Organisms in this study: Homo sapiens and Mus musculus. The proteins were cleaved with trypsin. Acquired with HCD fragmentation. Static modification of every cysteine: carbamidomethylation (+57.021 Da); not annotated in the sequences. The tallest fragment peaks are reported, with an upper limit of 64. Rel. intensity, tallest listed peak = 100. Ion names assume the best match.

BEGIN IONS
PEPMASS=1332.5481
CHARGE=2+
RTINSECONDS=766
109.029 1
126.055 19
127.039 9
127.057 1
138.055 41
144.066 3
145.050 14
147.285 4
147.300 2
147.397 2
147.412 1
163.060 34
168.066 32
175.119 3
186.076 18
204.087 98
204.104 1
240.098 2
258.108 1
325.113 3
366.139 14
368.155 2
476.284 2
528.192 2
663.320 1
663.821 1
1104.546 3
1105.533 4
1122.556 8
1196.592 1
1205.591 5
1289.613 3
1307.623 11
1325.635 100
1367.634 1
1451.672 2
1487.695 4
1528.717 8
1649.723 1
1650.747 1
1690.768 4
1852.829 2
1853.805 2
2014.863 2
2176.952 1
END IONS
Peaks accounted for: 138.055: HexNAc fragment oxonium | 144.066: HexNAc fragment oxonium | 168.066: HexNAc-2H2O oxonium | 175.119: y(1) | 186.076: HexNAc-H2O oxonium | 204.087: HexNAc oxonium | 240.098: b(2)-H2O | 258.108: b(2) | 366.139: HexHexNAc oxonium | 368.155: b(3)-H2O | 476.284: y(4) | 528.192: Hex2HexNAc oxonium | 663.320: Y1++ | 663.821: Y1++ iso1 | 1122.556: Y0 | 1325.635: Y1 | 1528.717: Y2 | 1690.768: Y3 | 1852.829: Y4 | 2014.863: Y5
ID: EQQFN(HexNAc2Hex7)STIR isolated at M+1 - 0.90
PTMs: an N-glycan of composition HexNAc2Hex7 on N5
Chemical formula: C105H171N17O62
Calculated monoisotopic mass: 2662.0751 Da
Intensity explained: 73%
Bond coverage: 3 of 8
Order not fixed by the main ion series: E1-Q2, Q3-N5, S6-I8